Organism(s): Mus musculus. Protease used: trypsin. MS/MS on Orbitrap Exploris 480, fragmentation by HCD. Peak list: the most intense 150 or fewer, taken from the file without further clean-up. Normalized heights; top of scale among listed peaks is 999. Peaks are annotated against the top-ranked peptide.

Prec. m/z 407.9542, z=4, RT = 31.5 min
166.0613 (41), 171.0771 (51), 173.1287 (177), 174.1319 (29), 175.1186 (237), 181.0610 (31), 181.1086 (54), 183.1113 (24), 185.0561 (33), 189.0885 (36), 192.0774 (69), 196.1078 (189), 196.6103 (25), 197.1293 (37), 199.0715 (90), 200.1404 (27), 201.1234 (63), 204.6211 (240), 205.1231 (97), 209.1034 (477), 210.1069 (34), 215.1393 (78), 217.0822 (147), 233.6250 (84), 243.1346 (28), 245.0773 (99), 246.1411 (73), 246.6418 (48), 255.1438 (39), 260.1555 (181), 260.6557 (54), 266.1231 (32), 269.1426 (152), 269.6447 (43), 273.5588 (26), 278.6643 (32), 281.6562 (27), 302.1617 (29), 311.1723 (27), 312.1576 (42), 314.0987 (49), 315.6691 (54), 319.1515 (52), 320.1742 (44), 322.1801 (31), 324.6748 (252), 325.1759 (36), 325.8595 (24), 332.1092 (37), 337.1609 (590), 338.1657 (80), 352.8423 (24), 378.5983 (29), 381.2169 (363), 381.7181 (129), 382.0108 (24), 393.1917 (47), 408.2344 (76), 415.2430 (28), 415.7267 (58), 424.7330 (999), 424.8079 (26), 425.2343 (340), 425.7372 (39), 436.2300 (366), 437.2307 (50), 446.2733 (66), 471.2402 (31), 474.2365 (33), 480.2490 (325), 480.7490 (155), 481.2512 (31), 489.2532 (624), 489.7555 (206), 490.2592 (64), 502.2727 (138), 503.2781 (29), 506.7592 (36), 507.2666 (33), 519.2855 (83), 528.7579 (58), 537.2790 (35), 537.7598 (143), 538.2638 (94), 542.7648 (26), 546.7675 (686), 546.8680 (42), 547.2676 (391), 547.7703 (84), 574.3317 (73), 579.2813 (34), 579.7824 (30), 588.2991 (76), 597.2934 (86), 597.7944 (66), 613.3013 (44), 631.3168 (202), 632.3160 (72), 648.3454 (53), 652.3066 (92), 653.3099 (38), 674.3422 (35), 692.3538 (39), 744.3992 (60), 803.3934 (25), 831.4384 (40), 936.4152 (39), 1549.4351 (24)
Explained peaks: y7^2 = 424.7330, y9^2 = 546.7675, y8^2 = 489.2532, b3 = 337.1609, b2 = 209.1034, y9^2 M+1 = 547.2676, b4 = 436.2300, y6^2 = 381.2169, y7^2 M+1 = 425.2343, y8-H2O^2 = 480.2490, y5^2 = 324.6748, y1 = 175.1186, y8^2 M+1 = 489.7555, y5-NH3 = 631.3168, y4^2 = 260.1555, int(VT-CO) = 173.1287, y8-H2O^2 M+1 = 480.7490, b5^2 = 269.1426, int(TD) = 217.0822, y9-H2O^2 = 537.7598, y4-NH3 = 502.2727, y6^2 M+1 = 381.7181, int(DE) = 245.0773, y9-H2O^2 M+1 = 538.2638, b6 = 652.3066, int(TD-H2O) = 199.0715, y10^2 = 597.2934, y9^2 M+2 = 547.7703, b3 M+1 = 338.1657, int(LE-CO) = 215.1393, a4 = 408.2344, y5-NH3 M+1 = 632.3160, y10^2 M+1 = 597.7944, y8^2 M+2 = 490.2592, int(VT) = 201.1234, y6-NH3 = 744.3992, y7-H2O^2 = 415.7267, y5-H2O^2 = 315.6691, a2 = 181.1086, y4^2 M+1 = 260.6557, y5 = 648.3454, b3-H2O = 319.1515, int(ST-H2O) = 171.0771, b4 M+1 = 437.2307, int(DES-H2O) = 314.0987, b5^2 M+1 = 269.6447, y7-NH3 = 831.4384, y7^2 M+2 = 425.7372, b6 M+1 = 653.3099, int(DES) = 332.1092, int(ST) = 189.0885, y5^2 M+1 = 325.1759, b5 = 537.2790, b2 M+1 = 210.1069, y12^3 = 474.2365, int(HQ) = 266.1231, y8-H2O^2 M+2 = 481.2512, int(VT-CO) M+1 = 174.1319, y4-NH3 M+1 = 503.2781, int(LE) = 243.1346, y3-NH3 = 415.2430, int(VT-H2O) = 183.1113
Best hit: AHQVTDESLESTRR - almost certain
Modifications: none | Precursor mass error: -2.3 ppm | Matched intensity: 81% | Backbone bonds with an ion: 10 of 13 | Protein: Synaptosomal-associated protein 23 (Snap23, O09044) | Location: 13-26 | Neutral mass: 1627.788 Da